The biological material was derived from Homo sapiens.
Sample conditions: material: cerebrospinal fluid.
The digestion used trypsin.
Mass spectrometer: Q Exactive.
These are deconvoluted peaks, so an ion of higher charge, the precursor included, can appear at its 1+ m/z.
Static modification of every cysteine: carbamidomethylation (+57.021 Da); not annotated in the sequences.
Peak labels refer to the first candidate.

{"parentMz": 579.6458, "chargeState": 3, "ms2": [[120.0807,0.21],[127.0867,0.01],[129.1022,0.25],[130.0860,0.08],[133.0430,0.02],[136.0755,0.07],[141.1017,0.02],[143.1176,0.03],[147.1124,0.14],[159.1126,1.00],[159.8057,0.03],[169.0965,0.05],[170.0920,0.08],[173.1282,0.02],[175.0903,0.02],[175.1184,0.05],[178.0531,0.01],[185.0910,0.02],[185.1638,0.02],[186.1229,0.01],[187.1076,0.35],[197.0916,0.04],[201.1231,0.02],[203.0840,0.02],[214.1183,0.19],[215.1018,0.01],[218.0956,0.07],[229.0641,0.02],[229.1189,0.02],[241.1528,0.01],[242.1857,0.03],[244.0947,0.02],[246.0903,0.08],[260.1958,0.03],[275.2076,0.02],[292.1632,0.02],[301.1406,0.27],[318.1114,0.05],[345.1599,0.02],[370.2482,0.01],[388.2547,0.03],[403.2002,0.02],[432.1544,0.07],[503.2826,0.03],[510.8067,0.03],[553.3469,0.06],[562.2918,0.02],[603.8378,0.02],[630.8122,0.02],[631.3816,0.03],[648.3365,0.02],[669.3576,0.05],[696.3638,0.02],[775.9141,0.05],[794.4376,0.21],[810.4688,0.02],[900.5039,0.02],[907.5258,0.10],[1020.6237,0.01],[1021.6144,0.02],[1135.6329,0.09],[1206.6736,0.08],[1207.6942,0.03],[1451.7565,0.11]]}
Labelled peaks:
| m/z | ion |
|---|---|
| 129.1022 | y1-H2O |
| 130.0860 | y1-NH3 |
| 136.0755 | imm Y |
| 147.1124 | y1 |
| 159.1126 | a2 |
| 169.0965 | b2-H2O |
| 175.0903 | int. MA-CO |
| 186.1229 | int. VN-CO |
| 187.1076 | b2 |
| 201.1231 | int. DL-CO |
| 203.0840 | int. MA |
| 214.1183 | int. VN |
| 218.0956 | int. NM-CO |
| 229.1189 | int. DL |
| 242.1857 | y2-H2O |
| 244.0947 | int. DQ |
| 246.0903 | int. NM |
| 260.1958 | y2 |
| 292.1632 | int. YK |
| 318.1114 | int. MAD |
| 345.1599 | int. VNM |
| 388.2547 | y3 |
| 432.1544 | int. NMAD |
| 503.2826 | y4 |
| 510.8067 | y8++ |
| 603.8378 | y10++ |
| 631.3816 | y5 |
| 669.3576 | y11++ |
| 775.9141 | y13++ |
| 794.4376 | y6 |
| 907.5258 | y7 |
| 1135.6329 | y9 |
| 1206.6736 | y10 |
| 1451.7565 | y12 |
Putative peptide: SVVNMADLIYKDQLK
Reliability: 0.99
Molecular formula: C77H129N19O24S
Calculated mass: 1735.9179 Da
Cleavages seen: 13 of 14
Observed mass: 1735.916 Da
Stretches of unproven order: S1-V2